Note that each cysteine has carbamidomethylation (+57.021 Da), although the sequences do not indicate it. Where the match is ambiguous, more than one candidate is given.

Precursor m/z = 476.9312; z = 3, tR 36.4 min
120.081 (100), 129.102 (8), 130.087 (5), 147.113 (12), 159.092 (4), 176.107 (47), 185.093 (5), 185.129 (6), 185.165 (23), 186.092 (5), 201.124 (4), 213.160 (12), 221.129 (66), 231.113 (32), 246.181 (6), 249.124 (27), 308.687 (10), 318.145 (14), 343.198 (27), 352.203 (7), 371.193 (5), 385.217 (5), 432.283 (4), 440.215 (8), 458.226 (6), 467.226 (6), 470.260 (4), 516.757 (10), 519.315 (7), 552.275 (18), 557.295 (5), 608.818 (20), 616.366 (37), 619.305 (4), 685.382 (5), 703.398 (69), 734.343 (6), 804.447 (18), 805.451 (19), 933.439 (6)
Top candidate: LVIAVAQDKDSNR (near certain, 99%)
Monoisotopic mass: 1427.7732 Da | Share of listed intensity explained: 15% | Cleavages seen: 5 of 12 | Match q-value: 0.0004 | Neutral mass: 1427.772 Da | Residues the ladder does not order: L1-V2, A6-Q7, D8-R13
Annotated peaks: 185.17 -> a2; 608.82 -> y11^2; 552.28 -> y10^2; 213.16 -> b2; 516.76 -> y9^2; 467.23 -> y8^2; 933.44 -> y8; 734.34 -> y6

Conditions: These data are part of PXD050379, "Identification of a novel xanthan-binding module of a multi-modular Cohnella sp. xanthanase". Sampled organism(s): Cohnella sp. The sample: strain: 56 VKM B-36720; genome: JAZDQE000000000; material: culture supernatant (secretome); extract: in-gel tryptic digest. Digestion enzyme: trypsin. The measurements used Q Exactive HF as the mass spectrometer and HCD for fragmentation.